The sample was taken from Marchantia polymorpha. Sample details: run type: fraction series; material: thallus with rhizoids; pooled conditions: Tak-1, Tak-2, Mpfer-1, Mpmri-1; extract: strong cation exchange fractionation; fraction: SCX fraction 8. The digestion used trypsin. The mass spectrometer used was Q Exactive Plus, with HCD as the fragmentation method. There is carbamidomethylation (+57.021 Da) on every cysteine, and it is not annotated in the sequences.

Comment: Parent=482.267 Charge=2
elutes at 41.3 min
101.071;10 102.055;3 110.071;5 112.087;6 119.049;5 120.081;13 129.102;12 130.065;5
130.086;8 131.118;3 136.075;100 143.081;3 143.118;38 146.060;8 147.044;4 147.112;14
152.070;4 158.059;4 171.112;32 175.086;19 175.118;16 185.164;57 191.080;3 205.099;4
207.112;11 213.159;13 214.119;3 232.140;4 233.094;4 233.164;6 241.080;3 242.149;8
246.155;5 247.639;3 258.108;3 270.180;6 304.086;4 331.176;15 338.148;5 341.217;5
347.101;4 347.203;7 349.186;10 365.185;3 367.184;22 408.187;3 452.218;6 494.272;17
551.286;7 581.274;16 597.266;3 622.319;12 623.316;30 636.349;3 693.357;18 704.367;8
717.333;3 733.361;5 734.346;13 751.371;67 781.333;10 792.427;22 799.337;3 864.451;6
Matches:
1. VIQEFTAR | very high, 99%
Mods: none
Molecular formula: C43H70N12O13
Calculated monoisotopic mass: 962.5185 Da
Explained intensity: 39%
Bonds covered: 7 of 7
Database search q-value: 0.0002
Source protein: Ubiquitin carboxyl-terminal hydrolase (AXG93_4542s1590, A0A176W0P3)
Precursor neutral mass: 962.519 Da
Peak assignments: 101.071 -> Imm-Q; 102.055 -> Imm-E; 112.087 -> Imm-R-NH3; 120.081 -> Imm-F; 175.118 -> y1; 185.164 -> a2; 213.159 -> b2; 246.155 -> y2; 247.639 -> y4++; 341.217 -> b3; 347.203 -> y3; 367.184 -> y6-H2O++; 494.272 -> y4; 623.316 -> y5; 733.361 -> y6-H2O; 734.346 -> y6-NH3; 751.371 -> y6; 864.451 -> y7